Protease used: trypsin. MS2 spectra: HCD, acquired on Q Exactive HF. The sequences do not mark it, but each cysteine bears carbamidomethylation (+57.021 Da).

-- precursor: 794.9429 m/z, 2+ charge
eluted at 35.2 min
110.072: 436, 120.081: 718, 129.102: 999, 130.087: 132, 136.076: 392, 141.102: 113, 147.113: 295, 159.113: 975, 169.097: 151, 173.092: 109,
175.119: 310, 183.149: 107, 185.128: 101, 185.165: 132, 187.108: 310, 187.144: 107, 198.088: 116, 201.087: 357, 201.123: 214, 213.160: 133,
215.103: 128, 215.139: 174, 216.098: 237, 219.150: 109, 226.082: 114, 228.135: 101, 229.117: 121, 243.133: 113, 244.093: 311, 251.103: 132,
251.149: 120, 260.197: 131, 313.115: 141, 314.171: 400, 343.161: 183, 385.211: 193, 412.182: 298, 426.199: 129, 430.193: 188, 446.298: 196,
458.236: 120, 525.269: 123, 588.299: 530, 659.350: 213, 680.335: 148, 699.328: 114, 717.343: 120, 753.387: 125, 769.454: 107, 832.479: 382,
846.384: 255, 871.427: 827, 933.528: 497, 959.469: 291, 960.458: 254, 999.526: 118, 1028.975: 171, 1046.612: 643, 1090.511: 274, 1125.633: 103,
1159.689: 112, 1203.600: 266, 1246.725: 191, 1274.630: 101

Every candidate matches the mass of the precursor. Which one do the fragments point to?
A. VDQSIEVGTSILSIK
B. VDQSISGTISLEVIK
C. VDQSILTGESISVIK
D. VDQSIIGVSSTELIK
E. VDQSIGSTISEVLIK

VDQSILTGESISVIK, option C.

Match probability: 99%
Ions assigned: [(129.102, "y1-H2O"), (130.087, "y1-NH3"), (147.113, "y1"), (187.108, "a2"), (215.103, "b2"), (260.197, "y2"), (343.161, "b3"), (412.182, "b4-H2O"), (430.193, "b4"), (446.298, "y4"), (525.269, "b5-H2O"), (832.479, "y8"), (933.528, "y9"), (1046.612, "y10"), (1159.689, "y11"), (1246.725, "y12")]